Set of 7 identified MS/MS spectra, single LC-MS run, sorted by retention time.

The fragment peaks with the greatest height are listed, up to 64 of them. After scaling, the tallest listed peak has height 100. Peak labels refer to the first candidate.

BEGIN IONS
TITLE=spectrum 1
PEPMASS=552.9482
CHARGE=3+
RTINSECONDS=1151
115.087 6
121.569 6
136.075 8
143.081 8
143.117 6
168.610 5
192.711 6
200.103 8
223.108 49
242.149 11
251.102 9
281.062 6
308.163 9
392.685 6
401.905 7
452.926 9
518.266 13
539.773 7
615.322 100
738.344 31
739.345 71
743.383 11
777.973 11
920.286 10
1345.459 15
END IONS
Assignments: [(115.087, "a2"), (143.081, "b2"), (242.149, "b3"), (308.163, "y6++"), (518.266, "y5"), (615.322, "y6"), (743.383, "y7")]
Call: AAVAEAQATTQPSAGQR, 90%
Modifications: none

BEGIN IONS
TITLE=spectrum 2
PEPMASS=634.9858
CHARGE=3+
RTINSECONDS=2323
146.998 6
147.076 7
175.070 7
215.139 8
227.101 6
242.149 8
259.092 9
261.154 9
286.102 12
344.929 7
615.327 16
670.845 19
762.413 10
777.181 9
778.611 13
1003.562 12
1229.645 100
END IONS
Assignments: [(147.076, "a2"), (175.070, "b2"), (227.101, "int. PE"), (242.149, "int. IQ"), (259.092, "int. EE"), (261.154, "y2"), (286.102, "b3-H2O"), (615.327, "y10++"), (670.845, "y11-NH3++"), (762.413, "y6"), (1229.645, "y10")]
Call: SSEEIQPEIQKPFENK, 90%
Modifications: none

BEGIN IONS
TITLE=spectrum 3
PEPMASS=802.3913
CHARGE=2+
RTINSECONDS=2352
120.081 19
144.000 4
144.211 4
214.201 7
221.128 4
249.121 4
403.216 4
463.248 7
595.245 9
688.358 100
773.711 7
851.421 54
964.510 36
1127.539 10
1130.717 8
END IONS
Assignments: [(120.081, "immonium F"), (221.128, "a2"), (249.121, "b2"), (463.248, "y4"), (688.358, "y6"), (851.421, "y7"), (964.510, "y8")]
Call: FTNNYIYPQSQTK, 90%
Modifications: none

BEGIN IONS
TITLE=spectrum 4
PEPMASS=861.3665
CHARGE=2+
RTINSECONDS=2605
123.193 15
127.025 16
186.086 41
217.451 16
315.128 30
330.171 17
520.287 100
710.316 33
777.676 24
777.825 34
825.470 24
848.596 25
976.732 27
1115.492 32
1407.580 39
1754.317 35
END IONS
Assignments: [(186.086, "b2"), (315.128, "b3"), (520.287, "y4"), (1115.492, "y9")]
Call: NAEYEYETSDPTFR, 90%
Modifications: none

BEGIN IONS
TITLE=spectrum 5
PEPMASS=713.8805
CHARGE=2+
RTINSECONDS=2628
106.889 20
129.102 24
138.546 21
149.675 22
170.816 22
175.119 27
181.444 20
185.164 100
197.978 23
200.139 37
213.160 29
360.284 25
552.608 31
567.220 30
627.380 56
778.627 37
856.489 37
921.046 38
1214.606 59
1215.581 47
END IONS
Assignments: [(175.119, "y1"), (185.164, "a2"), (213.160, "b2"), (627.380, "y5"), (856.489, "y7"), (1214.606, "y10")]
Call: IVDDQTQPELLR, 90%
Modifications: none

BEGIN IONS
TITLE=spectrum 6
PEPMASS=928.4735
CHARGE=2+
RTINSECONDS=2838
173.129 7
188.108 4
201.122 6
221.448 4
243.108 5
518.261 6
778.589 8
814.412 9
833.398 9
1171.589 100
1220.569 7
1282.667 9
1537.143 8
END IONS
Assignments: [(173.129, "a2"), (201.122, "b2"), (243.108, "int. NQ"), (518.261, "y4"), (833.398, "y7"), (1171.589, "y10")]
Call: SLIENQPLQSDINQEK, 90%
Modifications: none

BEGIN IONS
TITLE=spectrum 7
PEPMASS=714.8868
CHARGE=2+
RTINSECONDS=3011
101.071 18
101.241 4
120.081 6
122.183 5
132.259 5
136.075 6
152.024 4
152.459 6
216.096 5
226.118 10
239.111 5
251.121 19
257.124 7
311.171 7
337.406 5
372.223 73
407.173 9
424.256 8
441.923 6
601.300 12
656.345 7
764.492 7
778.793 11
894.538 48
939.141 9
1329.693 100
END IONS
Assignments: [(101.071, "immonium Q"), (120.081, "immonium F"), (251.121, "a2"), (311.171, "int. PNV"), (372.223, "y3"), (407.173, "b3"), (424.256, "int. PNVL"), (894.538, "y8")]
Call: MFQQPNVLVPQK, 90%
Modifications: none

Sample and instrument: The specimen is from Paramecium tetraurelia. The study asks how the Paramecium PiggyMac (Pgm) domesticated transposase and its PgmL partners are targeted during programmed DNA elimination. Proximity labelling proteomes of Pgm and PgmL4a revealed condensin I subunits, and immunoprecipitations of a developmental condensin tested its physical links to the cleavage machinery. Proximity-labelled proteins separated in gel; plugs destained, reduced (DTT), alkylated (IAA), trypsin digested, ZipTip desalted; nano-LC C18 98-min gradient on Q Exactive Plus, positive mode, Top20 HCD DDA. Enzyme: trypsin.